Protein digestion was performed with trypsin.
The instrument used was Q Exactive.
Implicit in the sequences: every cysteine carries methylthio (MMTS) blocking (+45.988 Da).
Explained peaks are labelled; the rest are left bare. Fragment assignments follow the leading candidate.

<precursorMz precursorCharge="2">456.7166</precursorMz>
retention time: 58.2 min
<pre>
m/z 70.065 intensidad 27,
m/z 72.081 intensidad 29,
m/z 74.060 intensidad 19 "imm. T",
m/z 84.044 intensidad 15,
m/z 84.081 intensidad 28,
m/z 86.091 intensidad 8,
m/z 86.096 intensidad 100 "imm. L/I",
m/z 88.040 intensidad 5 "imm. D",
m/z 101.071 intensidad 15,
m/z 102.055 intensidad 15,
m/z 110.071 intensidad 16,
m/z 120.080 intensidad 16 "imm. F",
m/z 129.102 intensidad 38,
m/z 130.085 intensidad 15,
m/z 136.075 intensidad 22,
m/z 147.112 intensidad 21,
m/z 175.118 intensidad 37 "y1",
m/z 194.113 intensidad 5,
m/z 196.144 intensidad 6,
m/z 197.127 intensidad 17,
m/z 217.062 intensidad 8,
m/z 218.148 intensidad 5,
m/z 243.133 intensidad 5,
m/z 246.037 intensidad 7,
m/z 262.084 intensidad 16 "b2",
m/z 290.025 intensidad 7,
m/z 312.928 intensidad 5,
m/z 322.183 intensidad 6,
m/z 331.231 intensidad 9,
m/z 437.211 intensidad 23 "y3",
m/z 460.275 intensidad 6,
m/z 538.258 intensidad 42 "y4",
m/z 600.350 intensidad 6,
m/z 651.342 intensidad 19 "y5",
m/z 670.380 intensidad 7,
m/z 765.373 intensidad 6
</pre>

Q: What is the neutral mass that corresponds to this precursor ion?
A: Result 911.419 Da; calc: (m/z − 1.00728) × 2.

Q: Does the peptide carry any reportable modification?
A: Yes, it carries oxidation on M1.

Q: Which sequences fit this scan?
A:
  M(ox)NLTFDR (prob. 0.98)

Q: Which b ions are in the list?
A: b2.

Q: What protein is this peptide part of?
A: Aromatic amino acid aminotransferase 2 (ARO9, P38840), residues 187 to 193.

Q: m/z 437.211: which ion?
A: The peak at m/z 437.211 is assigned to y3, which represents the last 3 residues (FDR), charge 1+.

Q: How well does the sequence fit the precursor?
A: m/z (calc) = 456.7158; error = +1.7 ppm.